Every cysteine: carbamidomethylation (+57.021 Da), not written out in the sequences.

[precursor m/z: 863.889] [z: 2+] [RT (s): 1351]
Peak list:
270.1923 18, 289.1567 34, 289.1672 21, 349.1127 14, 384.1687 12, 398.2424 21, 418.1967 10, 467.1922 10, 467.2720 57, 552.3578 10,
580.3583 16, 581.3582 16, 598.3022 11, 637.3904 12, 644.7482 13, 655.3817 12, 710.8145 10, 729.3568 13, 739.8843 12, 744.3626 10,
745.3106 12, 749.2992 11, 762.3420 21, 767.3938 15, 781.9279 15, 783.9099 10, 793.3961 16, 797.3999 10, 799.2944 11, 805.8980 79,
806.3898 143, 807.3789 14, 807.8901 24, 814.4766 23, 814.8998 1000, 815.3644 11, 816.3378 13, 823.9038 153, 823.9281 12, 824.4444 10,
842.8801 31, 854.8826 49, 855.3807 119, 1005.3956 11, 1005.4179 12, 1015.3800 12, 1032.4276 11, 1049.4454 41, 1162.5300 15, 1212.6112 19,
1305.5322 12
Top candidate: RLQS(ph)IGTENTEENR, confident, 99%
PTMs: phosphorylation on S4; Monoisotopic mass: 1725.7683 Da; Explained intensity: 63%; Protein: Fructose-bisphosphate aldolase A (ALDOA, P04075); Measured neutral mass: 1725.763 Da; Residues the ladder does not order: R1-L2, Q3-S4, G6-E8, N9-E11, N13-R14
Annotation: y2 +NR 289.1567, y3 +E 418.1967, y6 +NTE 762.3420, y9 +GTE 1049.4454, y10 +I 1162.5300, b2 +RL 270.1923, y6-NH3 745.3106, y9-NH3 1032.4276, b4-H3PO4 467.2720, b5-H3PO4 580.3583, b6-H3PO4 637.3904, b12-H2O^2 710.8145, p-H3PO4^2 814.8998, p-H2O^2 854.8826, p-NH3^2 855.3807

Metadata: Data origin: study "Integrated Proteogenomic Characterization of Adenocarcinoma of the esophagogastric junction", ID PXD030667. Taxonomy: Homo sapiens. Protein cleavage by trypsin. For these measurements the instrument was autoflex.